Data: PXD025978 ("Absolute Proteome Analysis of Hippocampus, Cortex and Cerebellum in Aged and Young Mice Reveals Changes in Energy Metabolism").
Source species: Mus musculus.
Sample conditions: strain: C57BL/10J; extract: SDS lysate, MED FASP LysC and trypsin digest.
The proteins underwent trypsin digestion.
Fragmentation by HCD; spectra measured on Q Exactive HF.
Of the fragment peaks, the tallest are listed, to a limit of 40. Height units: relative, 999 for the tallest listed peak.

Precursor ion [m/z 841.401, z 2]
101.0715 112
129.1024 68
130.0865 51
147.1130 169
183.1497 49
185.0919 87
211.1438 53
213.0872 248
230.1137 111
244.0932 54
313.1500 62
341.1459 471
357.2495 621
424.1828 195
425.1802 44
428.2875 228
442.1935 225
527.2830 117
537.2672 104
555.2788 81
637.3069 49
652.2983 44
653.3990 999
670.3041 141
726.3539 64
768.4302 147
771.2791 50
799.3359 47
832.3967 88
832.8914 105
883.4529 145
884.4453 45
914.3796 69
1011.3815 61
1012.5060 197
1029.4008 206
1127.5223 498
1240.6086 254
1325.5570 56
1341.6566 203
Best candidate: PDQTLDEDDPGAAPLK, 0.99
Mods: none | Elemental formula: C71H112N18O29 | Explained intensity: 93% | Cleavages seen: 11 of 15 | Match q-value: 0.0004 | Measured neutral mass: 1680.787 Da
Matched peaks:
101.0715 112 imm(Q)
129.1024 68 y1-H2O
130.0865 51 y1-NH3
147.1130 169 y1
183.1497 49 int(PL-CO)
185.0919 87 a2
211.1438 53 int(PL)
213.0872 248 b2
230.1137 111 int(QT)
244.0932 54 int(DQ)
313.1500 62 a3
341.1459 471 b3
357.2495 621 y3
424.1828 195 b4-H2O
425.1802 44 unassigned
428.2875 228 y4
442.1935 225 b4
527.2830 117 a5
537.2672 104 b5-H2O
555.2788 81 b5
637.3069 49 unassigned
652.2983 44 b6-H2O
653.3990 999 y7
670.3041 141 b6
726.3539 64 y14-H2O++
768.4302 147 y8
771.2791 50 unassigned
799.3359 47 unassigned
832.3967 88 precursor-H2O++
832.8914 105 precursor-NH3++
883.4529 145 y9
884.4453 45 unassigned
914.3796 69 b8
1011.3815 61 unassigned
1012.5060 197 unassigned
1029.4008 206 b9
1127.5223 498 y11
1240.6086 254 y12
1325.5570 56 b13
1341.6566 203 y13